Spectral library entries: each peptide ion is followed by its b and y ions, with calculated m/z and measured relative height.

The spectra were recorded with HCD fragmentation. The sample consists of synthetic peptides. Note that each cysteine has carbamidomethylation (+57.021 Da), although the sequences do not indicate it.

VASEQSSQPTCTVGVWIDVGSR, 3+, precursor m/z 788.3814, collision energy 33
m_z=171.113; int=134; label=b(2)
m_z=175.119; int=176; label=y(1)
m_z=258.145; int=74; label=b(3)
m_z=262.151; int=43; label=y(2)
m_z=319.172; int=90; label=y(3)
m_z=387.187; int=31; label=b(4)
m_z=418.241; int=350; label=y(4)
m_z=515.246; int=90; label=b(5)
m_z=533.268; int=298; label=y(5)
m_z=602.278; int=46; label=b(6)
m_z=646.352; int=323; label=y(6)
m_z=725.361; int=29; label=y(13)++
m_z=773.888; int=43; label=y(14)++
m_z=817.369; int=266; label=b(8)
m_z=832.431; int=681; label=y(7)
m_z=931.500; int=142; label=y(8)
m_z=988.521; int=999; label=y(9)
m_z=1087.589; int=172; label=y(10)
m_z=1188.637; int=128; label=y(11)
m_z=1348.668; int=76; label=y(12)
m_z=1546.768; int=35; label=y(14)

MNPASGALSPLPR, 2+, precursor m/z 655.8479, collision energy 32
m_z=175.119; int=999; label=y(1)
m_z=246.091; int=350; label=b(2)
m_z=272.172; int=227; label=y(2)
m_z=343.143; int=90; label=b(3)
m_z=385.256; int=247; label=y(3)
m_z=414.181; int=346; label=b(4)
m_z=482.309; int=261; label=y(4)
m_z=533.306; int=420; label=y(11)++
m_z=569.341; int=417; label=y(5)
m_z=629.271; int=87; label=b(7)
m_z=682.425; int=214; label=y(6)
m_z=753.462; int=124; label=y(7)
m_z=810.483; int=474; label=y(8)
m_z=897.515; int=742; label=y(9)
m_z=968.552; int=170; label=y(10)
m_z=1039.524; int=5; label=b(11)
m_z=1065.605; int=434; label=y(11)
m_z=1136.577; int=56; label=b(12)
m_z=1179.648; int=63; label=y(12)

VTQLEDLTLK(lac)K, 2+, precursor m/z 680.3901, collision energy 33
m_z=147.113; int=378; label=y(1)
m_z=201.123; int=366; label=b(2)
m_z=329.182; int=217; label=b(3)
m_z=347.229; int=755; label=y(2)
m_z=442.266; int=79; label=b(4)
m_z=460.313; int=284; label=y(3)
m_z=561.361; int=480; label=y(4)
m_z=674.445; int=328; label=y(5)
m_z=789.472; int=533; label=y(6)
m_z=918.514; int=999; label=y(7)
m_z=1031.598; int=994; label=y(8)
m_z=1159.657; int=230; label=y(9)
m_z=1260.705; int=117; label=y(10)